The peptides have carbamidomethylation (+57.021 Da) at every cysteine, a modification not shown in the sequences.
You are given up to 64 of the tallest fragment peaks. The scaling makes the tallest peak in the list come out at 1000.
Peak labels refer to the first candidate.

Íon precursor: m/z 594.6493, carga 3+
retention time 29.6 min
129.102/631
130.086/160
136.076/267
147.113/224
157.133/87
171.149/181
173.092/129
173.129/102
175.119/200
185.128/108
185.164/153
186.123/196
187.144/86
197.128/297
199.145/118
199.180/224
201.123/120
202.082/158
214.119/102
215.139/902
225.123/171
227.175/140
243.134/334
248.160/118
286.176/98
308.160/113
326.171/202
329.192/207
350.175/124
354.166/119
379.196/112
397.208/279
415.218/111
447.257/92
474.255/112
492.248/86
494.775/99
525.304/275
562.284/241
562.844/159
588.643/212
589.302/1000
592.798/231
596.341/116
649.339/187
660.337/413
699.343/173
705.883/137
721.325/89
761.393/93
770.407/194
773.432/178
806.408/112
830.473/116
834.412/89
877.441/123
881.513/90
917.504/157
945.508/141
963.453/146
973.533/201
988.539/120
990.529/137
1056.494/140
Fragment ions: {"129.102": "y1-H2O", "130.086": "y1-NH3", "147.113": "y1", "215.139": "a2", "225.123": "b2-H2O", "243.134": "b2", "248.160": "y2", "350.175": "y6²⁺", "354.166": "b3-H2O", "447.257": "y4", "562.284": "y5", "588.643": "precursor-H2O³⁺", "592.798": "y10²⁺", "649.339": "y11²⁺", "699.343": "y6", "705.883": "y12²⁺", "761.393": "y13-H2O²⁺", "770.407": "y13²⁺", "1056.494": "y9"}
Peptide call: ELELLKDELHDAQTK, 0.99
Modified residues: none
Chemical formula: C77H128N20O28
Calculated monoisotopic mass: 1780.9207 Da
Error: +3.0 ppm
Intensity explained: 37%
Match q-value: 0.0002
Residues whose order the peaks leave open: E1-L2, D7-L9, A12-Q13

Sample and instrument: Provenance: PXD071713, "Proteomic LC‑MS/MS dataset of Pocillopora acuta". Sample from Pocillopora acuta. The sample: material: whole larvae (pool of 10); time: stage 4 settler. Protein cleavage by trypsin. MS instrument: Q Exactive HF | fragmentation: HCD.